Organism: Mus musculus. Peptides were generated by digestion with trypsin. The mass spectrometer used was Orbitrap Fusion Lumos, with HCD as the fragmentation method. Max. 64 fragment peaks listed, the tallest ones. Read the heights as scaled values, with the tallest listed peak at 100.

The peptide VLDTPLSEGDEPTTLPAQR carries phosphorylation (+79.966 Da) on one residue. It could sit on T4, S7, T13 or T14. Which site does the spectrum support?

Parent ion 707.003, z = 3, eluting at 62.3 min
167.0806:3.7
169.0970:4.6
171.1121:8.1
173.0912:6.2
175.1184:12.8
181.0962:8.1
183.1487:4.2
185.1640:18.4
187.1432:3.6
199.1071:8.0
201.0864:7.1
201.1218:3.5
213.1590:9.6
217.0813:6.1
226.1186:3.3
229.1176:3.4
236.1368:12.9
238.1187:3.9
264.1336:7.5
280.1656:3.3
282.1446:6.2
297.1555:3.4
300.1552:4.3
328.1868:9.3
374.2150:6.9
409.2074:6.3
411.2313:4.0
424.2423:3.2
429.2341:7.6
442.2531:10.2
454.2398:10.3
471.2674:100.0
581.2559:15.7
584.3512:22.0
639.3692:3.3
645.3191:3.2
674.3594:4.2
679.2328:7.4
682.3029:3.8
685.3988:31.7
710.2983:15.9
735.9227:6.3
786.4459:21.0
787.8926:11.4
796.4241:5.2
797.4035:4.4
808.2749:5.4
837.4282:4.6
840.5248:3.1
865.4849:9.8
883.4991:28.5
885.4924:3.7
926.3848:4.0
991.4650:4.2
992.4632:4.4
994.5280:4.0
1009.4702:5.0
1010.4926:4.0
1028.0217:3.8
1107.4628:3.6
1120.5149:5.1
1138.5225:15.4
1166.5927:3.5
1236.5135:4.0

Compatible with b4 at 429.2341 and b6 at 639.3692: S7. Not compatible: T4. The site that agrees with y8++ at 442.2531, y7 at 786.4459 and y8 at 883.4991 is S7 and not T13. Compatible with y6 at 685.3988, y7 at 786.4459 and y8 at 883.4991: S7. Not compatible: T14. S7 is the modified position, so the peptide reads VLDTPLS(ph)EGDEPTTLPAQR.

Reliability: 0.98
Assigned peaks: {"175.1184": "y1", "374.2150": "y3", "471.2674": "y4", "236.1368": "y4++", "584.3512": "y5", "685.3988": "y6", "786.4459": "y7", "883.4991": "y8", "442.2531": "y8++", "213.1590": "b2", "328.1868": "b3", "429.2341": "b4", "639.3692": "b6", "1107.4628": "b10", "1236.5135": "b11", "454.2398": "y4-NH3", "865.4849": "y8-H2O", "994.5280": "y9-H2O", "837.4282": "b8-H3PO4", "1138.5225": "b11-H3PO4", "185.1640": "a2", "169.0970": "internal PA", "171.1121": "internal TP-CO", "181.0962": "internal TP-H2O", "199.1071": "internal TP", "201.1218": "internal LD-CO", "217.0813": "internal DT", "229.1176": "internal LD", "282.1446": "internal PTT-H2O", "297.1555": "internal PAQ", "300.1552": "internal PTT", "679.2328": "internal PLS(ph)EGD"}